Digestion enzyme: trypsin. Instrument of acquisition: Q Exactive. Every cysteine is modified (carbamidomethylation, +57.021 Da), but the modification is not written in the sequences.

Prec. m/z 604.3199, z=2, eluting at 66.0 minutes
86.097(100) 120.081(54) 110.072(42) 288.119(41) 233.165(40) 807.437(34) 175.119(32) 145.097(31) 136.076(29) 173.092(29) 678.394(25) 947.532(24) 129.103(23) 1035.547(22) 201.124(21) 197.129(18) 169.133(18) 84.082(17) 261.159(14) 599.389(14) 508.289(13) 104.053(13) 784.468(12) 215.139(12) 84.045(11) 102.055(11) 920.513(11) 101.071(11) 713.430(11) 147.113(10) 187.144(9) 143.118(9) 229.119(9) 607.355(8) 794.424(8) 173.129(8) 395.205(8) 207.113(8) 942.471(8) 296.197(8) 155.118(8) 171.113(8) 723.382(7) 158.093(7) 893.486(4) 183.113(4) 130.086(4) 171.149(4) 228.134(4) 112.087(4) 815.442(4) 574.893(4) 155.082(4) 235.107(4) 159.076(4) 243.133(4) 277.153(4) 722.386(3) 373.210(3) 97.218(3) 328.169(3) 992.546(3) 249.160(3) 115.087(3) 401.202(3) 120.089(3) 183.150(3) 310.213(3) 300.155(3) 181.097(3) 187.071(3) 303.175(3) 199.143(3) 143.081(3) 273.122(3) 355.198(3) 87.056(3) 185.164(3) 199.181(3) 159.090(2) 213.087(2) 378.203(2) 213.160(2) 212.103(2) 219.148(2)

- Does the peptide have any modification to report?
  No modifications to list.

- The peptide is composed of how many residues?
  The peptide has 11 residues.

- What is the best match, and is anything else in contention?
    TADIEAVLGYR: 99%

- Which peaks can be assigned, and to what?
  175.119 = y1; 395.205 = y3; 508.289 = y4; 607.355 = y5; 678.394 = y6; 807.437 = y7; 920.513 = y8; 1035.547 = y9; 173.092 = b2; 288.119 = b3; 401.202 = b4; 158.093 = y1-NH3; 155.082 = b2-H2O; 145.097 = a2; 373.210 = a4; 143.118 = AV-CO internal; 159.076 = AD-CO internal; 171.113 = AV internal; 185.164 = VL-CO internal; 187.071 = AD internal; 201.124 = DI-CO internal; 213.160 = VL internal; 215.139 = IE-CO internal; 229.119 = DI internal; 243.133 = IE internal; 300.155 = ADI internal; 84.045 = imm(E-H2O); 86.097 = imm(L/I); 102.055 = imm(E); 112.087 = imm(R-NH3); 136.076 = imm(Y)
Another precursor seems to contribute: FIYANPTLLR/2 at m/z 604.35, with 261.159 = b2; 599.389 = y5; 713.430 = y6; 784.468 = y7; 947.532 = y8